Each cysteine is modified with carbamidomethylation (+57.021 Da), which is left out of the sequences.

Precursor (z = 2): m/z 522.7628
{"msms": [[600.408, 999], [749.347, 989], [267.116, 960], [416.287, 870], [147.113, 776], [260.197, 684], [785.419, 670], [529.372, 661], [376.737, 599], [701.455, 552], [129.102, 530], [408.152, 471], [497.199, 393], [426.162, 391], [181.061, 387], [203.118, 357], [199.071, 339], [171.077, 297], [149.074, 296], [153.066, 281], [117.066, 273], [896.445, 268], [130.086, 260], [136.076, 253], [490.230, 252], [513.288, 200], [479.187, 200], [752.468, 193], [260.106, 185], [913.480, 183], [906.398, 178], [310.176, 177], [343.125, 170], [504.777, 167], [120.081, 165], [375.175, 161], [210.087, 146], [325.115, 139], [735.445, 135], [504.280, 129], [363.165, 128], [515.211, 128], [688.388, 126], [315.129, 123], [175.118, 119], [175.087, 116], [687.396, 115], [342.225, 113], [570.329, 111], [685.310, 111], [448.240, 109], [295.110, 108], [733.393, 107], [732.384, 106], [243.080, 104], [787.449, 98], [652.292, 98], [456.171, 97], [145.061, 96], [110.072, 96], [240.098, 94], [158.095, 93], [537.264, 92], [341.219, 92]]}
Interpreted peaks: {"y1": 147.113, "y6": 785.419, "y1-H2O": 129.102, "y7-NH3": 896.445, "y1-NH3": 130.086, "immonium Y": 136.076, "b2": 260.106, "y7": 913.480, "y2": 310.176, "immonium F": 120.081, "y4": 570.329, "y7-H2O++": 448.240, "b2-NH3": 243.080}
Peptide: MQSQFLYK
Conf.: 99%
Modified residues: none | Molecular formula: C48H73N11O13S | Monoisotopic mass: 1043.5110 Da | Precursor error: +0.0 ppm | Precursor neutral mass: 1043.511 Da

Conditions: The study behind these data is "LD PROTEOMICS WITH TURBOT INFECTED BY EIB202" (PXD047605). The sample analysed here came from Scophthalmus maximus. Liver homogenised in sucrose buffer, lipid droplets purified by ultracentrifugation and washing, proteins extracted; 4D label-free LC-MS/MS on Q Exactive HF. Recorded for this sample: material: liver lipid droplets; time: 48 hours post-injection; treatment: PBS injection (control). Protease used: trypsin. The instrument in this experiment was Q Exactive HF; ions were fragmented by HCD.